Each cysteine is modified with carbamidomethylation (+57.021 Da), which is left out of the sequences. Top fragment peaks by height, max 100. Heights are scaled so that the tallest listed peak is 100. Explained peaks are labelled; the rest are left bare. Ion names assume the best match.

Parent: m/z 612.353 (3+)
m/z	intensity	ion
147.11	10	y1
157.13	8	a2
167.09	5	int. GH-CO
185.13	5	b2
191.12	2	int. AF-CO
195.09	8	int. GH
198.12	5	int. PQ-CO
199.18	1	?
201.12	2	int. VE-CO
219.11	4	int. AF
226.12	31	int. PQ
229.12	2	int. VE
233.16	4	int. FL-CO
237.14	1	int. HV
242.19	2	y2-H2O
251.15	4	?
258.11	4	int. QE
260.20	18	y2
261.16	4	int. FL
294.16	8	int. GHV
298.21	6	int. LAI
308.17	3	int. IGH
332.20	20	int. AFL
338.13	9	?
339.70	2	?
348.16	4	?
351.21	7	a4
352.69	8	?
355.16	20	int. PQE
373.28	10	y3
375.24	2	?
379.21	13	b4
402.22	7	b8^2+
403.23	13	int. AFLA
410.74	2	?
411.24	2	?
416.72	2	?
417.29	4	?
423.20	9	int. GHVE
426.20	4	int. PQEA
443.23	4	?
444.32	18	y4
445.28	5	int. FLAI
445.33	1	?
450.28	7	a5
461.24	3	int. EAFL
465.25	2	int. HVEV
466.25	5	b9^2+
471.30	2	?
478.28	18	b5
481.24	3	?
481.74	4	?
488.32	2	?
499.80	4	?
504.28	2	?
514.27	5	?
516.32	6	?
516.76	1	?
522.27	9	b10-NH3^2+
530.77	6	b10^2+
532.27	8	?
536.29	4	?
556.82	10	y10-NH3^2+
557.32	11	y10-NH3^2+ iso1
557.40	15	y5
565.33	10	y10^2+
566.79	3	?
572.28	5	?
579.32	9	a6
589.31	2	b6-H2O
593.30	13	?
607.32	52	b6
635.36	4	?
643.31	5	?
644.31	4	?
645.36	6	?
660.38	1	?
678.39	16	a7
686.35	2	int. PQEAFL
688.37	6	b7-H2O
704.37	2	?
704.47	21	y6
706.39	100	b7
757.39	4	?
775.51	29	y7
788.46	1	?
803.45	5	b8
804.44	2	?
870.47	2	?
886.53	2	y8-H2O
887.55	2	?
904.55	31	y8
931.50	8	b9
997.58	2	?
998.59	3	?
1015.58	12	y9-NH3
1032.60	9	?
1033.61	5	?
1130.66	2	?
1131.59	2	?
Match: AIGHVEVPQEAFLAILK, confident
Calculated monoisotopic mass: 1834.0353 Da
Species: Bdellovibrio bacteriovorus
Observed mass: 1834.037 Da

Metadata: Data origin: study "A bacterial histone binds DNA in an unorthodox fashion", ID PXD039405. Conditions of this sample: organism: Bdellovibrio bacteriovorus; material: cells; extract: whole cell extract; method: Q Exactive, HCD, 120 min gradient. The digest was prepared with trypsin. Method used for fragmentation: HCD.